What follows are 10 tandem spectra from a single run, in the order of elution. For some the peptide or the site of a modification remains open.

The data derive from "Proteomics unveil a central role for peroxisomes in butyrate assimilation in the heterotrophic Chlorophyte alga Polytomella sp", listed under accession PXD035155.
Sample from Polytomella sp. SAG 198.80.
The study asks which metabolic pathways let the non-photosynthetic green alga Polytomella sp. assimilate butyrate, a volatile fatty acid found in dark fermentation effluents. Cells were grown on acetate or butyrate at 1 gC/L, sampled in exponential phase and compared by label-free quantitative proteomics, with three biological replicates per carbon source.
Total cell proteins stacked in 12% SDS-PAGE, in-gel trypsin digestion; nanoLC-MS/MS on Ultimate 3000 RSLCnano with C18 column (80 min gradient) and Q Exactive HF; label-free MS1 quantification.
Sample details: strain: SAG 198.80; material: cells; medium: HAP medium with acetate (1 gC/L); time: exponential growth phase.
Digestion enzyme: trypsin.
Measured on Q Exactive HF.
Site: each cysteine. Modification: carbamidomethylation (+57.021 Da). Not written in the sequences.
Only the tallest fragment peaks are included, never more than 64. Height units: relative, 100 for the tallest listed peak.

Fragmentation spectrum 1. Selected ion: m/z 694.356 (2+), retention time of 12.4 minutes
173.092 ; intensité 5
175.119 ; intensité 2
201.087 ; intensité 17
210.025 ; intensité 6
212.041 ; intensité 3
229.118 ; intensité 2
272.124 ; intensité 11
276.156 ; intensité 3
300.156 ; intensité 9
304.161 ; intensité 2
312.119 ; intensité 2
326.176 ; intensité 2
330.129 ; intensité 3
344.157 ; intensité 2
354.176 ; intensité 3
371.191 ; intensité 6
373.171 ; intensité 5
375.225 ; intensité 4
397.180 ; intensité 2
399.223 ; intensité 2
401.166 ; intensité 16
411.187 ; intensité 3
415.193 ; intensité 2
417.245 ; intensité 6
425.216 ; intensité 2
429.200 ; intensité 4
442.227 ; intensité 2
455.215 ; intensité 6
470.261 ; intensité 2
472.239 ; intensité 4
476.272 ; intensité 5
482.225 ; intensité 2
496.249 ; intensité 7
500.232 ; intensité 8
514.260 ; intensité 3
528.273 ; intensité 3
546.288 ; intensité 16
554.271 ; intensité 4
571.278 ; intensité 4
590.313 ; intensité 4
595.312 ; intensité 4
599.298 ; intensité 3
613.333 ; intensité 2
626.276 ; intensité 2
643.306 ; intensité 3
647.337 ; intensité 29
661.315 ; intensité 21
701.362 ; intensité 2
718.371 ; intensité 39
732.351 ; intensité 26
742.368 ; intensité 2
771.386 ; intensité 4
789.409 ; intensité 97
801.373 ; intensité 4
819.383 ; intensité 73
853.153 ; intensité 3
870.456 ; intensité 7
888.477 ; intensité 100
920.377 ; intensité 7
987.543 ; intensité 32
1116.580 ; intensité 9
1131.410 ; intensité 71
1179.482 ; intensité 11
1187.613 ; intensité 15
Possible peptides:
1. AEVAEAALESAAQK (0.30)
Fragment assignments: [(417.245, "y(4)"), (888.477, "y(9)"), (1187.613, "y(12)"), (201.087, "b(2)"), (300.156, "b(3)"), (371.191, "b(4)"), (500.232, "b(5)"), (571.278, "b(6)"), (870.456, "y(9)-H2O"), (482.225, "b(5)-H2O"), (173.092, "a(2)"), (472.239, "a(5)"), (272.124, "internal AEA"), (429.200, "internal EVAE")]

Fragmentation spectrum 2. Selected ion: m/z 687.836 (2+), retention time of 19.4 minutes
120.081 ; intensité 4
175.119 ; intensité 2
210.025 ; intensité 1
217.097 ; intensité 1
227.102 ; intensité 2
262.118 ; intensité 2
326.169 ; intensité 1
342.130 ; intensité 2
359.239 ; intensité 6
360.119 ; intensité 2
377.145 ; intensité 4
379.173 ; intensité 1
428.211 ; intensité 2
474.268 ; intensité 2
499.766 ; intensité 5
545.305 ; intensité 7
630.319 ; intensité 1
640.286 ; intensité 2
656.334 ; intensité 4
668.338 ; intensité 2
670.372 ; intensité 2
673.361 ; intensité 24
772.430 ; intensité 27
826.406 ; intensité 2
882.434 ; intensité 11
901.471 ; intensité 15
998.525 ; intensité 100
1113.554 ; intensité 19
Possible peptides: not identified

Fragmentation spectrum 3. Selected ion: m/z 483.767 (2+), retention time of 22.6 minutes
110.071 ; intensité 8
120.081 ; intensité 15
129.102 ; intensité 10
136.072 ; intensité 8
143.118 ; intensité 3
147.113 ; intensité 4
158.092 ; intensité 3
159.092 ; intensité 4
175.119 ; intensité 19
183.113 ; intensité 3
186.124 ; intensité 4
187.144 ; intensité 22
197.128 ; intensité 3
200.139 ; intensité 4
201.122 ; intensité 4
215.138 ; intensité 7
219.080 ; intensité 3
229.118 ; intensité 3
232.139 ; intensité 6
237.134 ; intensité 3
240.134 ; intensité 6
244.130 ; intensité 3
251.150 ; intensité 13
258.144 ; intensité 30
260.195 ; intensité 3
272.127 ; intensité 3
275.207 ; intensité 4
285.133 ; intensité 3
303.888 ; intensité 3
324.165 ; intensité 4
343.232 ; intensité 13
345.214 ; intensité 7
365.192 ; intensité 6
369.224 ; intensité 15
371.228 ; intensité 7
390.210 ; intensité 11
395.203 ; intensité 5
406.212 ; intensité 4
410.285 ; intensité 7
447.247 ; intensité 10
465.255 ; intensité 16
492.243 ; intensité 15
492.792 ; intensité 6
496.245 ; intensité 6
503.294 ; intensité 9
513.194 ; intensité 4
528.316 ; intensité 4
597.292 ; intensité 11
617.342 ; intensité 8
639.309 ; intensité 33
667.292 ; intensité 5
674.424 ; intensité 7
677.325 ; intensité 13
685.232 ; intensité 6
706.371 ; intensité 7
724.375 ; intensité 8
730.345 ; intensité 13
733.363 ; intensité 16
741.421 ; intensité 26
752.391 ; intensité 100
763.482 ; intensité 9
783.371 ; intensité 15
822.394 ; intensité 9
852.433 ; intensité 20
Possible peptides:
1. TILFSTER (0.70)
Fragment assignments: [(175.119, "y(1)"), (492.243, "y(4)"), (639.309, "y(5)"), (752.391, "y(6)"), (215.138, "b(2)"), (158.092, "y(1)-NH3"), (197.128, "b(2)-H2O"), (187.144, "a(2)"), (120.081, "immonium F")]

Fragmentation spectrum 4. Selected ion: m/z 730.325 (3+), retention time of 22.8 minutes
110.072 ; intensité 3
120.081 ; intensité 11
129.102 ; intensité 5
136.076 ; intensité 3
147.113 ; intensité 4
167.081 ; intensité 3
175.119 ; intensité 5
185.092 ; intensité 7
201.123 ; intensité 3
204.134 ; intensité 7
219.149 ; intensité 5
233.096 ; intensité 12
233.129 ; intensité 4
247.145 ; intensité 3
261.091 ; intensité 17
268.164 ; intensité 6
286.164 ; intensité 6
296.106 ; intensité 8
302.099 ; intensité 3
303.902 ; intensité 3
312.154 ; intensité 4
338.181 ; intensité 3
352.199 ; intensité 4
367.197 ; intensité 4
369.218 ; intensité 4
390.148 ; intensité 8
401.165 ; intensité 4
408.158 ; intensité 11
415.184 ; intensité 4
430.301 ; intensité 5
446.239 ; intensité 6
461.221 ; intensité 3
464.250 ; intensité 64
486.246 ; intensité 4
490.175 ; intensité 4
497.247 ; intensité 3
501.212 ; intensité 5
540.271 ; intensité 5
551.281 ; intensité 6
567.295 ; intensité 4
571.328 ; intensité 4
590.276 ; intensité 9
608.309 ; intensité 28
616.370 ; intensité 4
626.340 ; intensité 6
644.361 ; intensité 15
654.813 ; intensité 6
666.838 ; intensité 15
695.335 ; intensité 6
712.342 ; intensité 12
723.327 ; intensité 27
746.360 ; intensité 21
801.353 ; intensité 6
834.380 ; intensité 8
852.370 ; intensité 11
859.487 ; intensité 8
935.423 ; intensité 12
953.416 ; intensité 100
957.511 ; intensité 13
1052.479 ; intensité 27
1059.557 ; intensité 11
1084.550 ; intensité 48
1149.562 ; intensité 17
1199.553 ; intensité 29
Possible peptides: no peptide assigned

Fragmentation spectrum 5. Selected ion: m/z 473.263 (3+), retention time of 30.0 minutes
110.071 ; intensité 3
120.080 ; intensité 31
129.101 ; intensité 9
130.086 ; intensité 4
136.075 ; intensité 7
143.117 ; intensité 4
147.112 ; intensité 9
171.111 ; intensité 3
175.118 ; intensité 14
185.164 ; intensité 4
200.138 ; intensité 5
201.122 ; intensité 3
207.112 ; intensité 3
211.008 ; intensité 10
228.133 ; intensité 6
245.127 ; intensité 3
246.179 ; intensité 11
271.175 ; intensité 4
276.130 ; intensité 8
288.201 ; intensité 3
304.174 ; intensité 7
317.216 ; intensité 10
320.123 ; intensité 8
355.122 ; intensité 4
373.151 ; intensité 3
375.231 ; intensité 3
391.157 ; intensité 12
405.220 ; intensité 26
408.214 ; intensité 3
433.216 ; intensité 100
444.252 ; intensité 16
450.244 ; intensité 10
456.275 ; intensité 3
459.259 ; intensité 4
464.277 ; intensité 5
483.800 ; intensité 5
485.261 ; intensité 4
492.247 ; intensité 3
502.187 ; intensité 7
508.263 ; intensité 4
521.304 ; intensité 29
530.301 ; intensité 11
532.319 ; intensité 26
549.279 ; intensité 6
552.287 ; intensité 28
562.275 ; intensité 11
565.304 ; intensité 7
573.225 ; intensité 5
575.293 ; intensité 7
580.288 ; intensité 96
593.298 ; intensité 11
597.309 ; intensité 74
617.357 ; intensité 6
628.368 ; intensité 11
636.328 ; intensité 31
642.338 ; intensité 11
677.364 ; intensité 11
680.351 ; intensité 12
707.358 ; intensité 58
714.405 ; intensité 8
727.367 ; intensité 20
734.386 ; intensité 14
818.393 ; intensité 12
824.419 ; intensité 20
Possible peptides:
1. KEIVGDVFNQLR (0.60)
Fragment assignments: [(175.118, "y(1)"), (288.201, "y(2)"), (530.301, "y(4)"), (677.364, "y(5)"), (642.338, "b(6)"), (271.175, "y(2)-NH3"), (120.080, "immonium F")]

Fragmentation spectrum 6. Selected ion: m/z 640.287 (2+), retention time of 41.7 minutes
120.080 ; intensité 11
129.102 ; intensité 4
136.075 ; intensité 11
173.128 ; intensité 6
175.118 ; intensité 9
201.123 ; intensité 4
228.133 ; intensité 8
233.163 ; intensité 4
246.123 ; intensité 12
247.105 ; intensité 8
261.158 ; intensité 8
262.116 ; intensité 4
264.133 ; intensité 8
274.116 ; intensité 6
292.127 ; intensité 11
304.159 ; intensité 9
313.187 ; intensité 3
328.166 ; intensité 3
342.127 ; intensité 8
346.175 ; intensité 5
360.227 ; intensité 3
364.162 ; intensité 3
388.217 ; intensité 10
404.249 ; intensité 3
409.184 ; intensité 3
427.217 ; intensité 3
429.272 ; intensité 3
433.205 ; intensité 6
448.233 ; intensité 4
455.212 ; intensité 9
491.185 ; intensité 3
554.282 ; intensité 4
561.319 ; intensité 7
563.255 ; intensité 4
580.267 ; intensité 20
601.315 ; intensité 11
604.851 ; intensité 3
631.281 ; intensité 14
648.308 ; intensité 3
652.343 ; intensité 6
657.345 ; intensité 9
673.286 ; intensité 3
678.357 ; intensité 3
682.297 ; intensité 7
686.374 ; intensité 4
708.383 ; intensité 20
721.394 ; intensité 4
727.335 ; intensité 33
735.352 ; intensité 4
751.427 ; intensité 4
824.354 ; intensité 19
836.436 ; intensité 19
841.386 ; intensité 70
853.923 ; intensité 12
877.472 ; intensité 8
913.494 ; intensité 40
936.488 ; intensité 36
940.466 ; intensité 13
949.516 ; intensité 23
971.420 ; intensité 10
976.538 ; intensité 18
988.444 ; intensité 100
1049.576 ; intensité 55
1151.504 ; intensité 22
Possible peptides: no peptide assigned

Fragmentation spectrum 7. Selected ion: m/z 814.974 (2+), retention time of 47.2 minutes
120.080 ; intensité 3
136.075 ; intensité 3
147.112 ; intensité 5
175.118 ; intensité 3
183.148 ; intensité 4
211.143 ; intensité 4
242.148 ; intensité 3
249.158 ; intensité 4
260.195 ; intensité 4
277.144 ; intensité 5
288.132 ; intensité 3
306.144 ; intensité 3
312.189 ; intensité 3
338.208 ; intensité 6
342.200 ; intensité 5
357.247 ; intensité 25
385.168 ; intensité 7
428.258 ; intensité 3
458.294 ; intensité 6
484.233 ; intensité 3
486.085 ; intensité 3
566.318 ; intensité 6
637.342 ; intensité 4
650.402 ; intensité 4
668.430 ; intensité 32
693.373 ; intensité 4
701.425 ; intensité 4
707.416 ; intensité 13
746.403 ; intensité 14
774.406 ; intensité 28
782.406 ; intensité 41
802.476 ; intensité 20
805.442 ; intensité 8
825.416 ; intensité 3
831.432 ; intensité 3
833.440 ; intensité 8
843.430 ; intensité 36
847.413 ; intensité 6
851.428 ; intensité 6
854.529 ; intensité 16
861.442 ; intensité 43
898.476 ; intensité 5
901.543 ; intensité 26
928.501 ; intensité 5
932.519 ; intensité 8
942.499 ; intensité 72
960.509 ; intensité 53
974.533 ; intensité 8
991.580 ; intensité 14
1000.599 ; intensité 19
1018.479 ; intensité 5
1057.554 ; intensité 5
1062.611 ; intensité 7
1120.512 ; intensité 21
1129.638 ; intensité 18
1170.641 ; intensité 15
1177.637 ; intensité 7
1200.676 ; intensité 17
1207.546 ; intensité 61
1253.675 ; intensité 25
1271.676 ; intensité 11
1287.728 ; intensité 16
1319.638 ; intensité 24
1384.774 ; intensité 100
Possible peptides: no reliable match

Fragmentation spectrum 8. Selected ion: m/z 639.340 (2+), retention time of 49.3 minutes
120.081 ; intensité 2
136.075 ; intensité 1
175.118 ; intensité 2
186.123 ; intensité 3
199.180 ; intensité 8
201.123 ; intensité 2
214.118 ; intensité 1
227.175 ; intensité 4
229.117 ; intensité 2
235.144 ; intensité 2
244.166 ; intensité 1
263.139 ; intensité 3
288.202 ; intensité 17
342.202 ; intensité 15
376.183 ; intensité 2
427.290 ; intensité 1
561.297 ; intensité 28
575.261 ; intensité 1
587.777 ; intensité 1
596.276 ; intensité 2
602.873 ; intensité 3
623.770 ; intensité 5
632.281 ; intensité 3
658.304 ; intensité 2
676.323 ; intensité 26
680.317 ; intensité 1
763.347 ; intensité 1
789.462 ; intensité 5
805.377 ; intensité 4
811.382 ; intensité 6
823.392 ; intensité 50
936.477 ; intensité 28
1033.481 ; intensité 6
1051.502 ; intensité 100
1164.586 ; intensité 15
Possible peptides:
1. LLDSFEGLLDR (0.75)
Fragment assignments: [(175.118, "y(1)"), (936.477, "y(8)"), (1051.502, "y(9)"), (1164.586, "y(10)"), (227.175, "b(2)"), (342.202, "b(3)"), (199.180, "a(2)"), (201.123, "internal LD-CO"), (229.117, "internal LD"), (120.081, "immonium F")]

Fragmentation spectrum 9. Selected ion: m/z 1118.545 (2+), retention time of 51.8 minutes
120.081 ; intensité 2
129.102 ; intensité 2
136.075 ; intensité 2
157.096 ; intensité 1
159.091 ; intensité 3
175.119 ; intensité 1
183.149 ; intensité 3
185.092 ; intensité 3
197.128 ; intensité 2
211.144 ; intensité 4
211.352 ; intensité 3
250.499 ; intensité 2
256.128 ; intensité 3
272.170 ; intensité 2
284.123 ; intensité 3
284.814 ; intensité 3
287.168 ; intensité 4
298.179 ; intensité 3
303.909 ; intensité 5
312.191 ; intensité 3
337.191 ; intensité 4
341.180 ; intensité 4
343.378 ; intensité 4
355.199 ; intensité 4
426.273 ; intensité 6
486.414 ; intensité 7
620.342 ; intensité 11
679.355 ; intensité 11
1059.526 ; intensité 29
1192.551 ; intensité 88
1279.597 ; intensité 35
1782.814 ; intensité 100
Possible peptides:
1. VGSPLPSATFSPSDMAASWISK (0.90)
Fragment assignments: [(620.342, "y(5)"), (1192.551, "y(11)"), (1279.597, "y(12)"), (1782.814, "y(17)"), (157.096, "b(2)"), (341.180, "b(4)"), (129.102, "a(2)"), (183.149, "internal PL-CO"), (185.092, "internal SP"), (211.144, "internal PL"), (256.128, "internal PSA"), (120.081, "immonium F"), (159.091, "immonium W")]

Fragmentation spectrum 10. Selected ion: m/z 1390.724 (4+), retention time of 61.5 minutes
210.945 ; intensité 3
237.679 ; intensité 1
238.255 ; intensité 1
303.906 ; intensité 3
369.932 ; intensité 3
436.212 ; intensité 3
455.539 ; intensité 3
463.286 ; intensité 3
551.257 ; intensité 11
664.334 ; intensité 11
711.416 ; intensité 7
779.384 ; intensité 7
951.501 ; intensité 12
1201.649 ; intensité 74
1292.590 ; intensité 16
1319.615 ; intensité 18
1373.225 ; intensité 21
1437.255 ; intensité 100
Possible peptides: no peptide assigned